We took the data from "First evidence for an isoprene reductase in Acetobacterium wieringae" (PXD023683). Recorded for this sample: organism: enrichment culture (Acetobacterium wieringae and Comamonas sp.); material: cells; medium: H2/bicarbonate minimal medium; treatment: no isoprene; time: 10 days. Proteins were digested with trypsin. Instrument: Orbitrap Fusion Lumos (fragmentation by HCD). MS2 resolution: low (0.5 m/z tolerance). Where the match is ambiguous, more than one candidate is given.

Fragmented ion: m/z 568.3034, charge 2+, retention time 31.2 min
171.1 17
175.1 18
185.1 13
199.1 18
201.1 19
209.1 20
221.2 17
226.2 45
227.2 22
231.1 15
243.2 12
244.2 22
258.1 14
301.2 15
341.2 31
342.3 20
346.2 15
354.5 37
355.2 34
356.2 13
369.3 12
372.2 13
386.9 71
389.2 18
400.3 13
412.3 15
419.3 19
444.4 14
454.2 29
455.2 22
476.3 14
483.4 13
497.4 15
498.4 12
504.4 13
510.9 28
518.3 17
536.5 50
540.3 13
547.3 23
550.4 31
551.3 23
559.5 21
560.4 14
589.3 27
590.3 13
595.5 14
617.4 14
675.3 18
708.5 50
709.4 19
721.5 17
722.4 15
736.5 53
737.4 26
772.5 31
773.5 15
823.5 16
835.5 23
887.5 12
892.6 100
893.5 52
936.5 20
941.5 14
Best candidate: DKGVFAELEK [confident, 99%]
PTMs: none
Formula: C51H82N12O17
Precursor error: +0.1 ppm
Backbone bonds with an ion: 7 of 9
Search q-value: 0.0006
Fragment annotation: 389.2 = y(3) +LEK, 518.3 = y(4) +E, 589.3 = y(5) +A, 736.5 = y(6) +F, 835.5 = y(7) +V, 892.6 = y(8) +G, 510.9 = y(9)++ +K, 244.2 = b(2) +DK, 301.2 = b(3) +G, 400.3 = b(4) +V, 547.3 = b(5) +F, 226.2 = b(2)-H2O, 372.2 = a(4) or y(3)-NH3, 559.5 = p-H2O++, 590.3 = y(5) M+1, 737.4 = y(6) M+1, 893.5 = y(8) M+1